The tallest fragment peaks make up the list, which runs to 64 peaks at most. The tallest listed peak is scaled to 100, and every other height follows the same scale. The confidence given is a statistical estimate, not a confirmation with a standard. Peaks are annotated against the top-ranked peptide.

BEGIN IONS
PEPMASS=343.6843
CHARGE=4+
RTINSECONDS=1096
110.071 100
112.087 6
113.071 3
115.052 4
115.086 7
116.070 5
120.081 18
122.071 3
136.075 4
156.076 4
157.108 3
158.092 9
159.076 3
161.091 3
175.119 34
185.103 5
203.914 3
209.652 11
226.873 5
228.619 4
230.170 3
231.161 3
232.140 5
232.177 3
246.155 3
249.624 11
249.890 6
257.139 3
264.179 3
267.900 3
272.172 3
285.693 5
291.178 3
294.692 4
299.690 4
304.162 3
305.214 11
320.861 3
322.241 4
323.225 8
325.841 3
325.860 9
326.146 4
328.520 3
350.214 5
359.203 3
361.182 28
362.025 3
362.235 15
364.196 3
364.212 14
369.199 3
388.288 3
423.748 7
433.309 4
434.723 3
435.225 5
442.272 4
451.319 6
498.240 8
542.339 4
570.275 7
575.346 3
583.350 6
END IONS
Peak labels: 175.119 = y1 +R, 304.162 = y2 +E, 361.182 = y3 +G, 498.240 = y4 +H, 249.624 = y4++, 231.161 = b1++ +[TMTpro]-R, 299.690 = b2++ +H, 364.212 = b3++ +E, 157.108 = y1-H2O, 158.092 = y1-NH3, 291.178 = b2-NH3++, 110.071 = Imm-H, 112.087 = Imm-R-NH3, 120.081 = Imm-F, 305.214 = intact tag
First choice: [TMTpro]-RHEFHGER (firm, 99%)
Calculated monoisotopic mass: 1370.7128 Da; Mass error: -3.4 ppm; Share of listed intensity explained: 54%; Bond coverage: 7 of 7; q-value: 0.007; Protein: Septin-10 (SEPTIN10, Q9P0V9); Organism: Homo sapiens; Measured neutral mass: 1370.708 Da

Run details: The biological material was derived from Homo sapiens. Protease: trypsin. Mass spectrometer Orbitrap Exploris 480, fragmentation HCD.